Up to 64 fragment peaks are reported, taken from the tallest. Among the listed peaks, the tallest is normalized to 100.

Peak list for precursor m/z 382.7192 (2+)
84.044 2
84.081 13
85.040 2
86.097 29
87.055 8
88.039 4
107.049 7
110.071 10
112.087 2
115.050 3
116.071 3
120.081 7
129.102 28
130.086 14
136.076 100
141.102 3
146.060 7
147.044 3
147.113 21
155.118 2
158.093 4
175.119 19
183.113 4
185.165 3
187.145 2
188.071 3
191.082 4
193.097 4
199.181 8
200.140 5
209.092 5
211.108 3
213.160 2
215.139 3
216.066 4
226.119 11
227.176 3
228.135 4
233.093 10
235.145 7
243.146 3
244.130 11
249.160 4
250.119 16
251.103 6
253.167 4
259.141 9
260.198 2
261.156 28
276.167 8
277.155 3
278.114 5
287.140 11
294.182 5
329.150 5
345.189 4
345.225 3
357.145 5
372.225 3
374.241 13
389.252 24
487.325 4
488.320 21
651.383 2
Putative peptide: GYGINLK, very low / GYGLNLK, very low / LYNGGIK, very low
Peaks accounted for, taking the likeliest candidate: imm(Y) 136.08 | imm(L/I) 86.10 | y1-H2O 129.10 | y1 147.11 | a3 250.12 | y1-NH3 130.09 | imm(K-NH3) 84.08 | y3 374.24 | imm(N) 87.06 | b3 278.11 | a2 193.10 | y4 487.33 | y2 260.20

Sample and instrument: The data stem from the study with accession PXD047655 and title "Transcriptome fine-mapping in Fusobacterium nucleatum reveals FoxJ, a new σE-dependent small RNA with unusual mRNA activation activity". Taxonomy: Fusobacterium nucleatum subsp. nucleatum ATCC 23726. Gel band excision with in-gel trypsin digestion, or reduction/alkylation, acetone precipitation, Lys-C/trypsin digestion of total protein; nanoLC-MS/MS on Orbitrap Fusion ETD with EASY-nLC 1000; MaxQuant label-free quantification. Experimental condition: strain: ATCC 23726; material: cells; genome: NZ_CP028109.1. Digestion protease: trypsin. Setup: Orbitrap Fusion, HCD.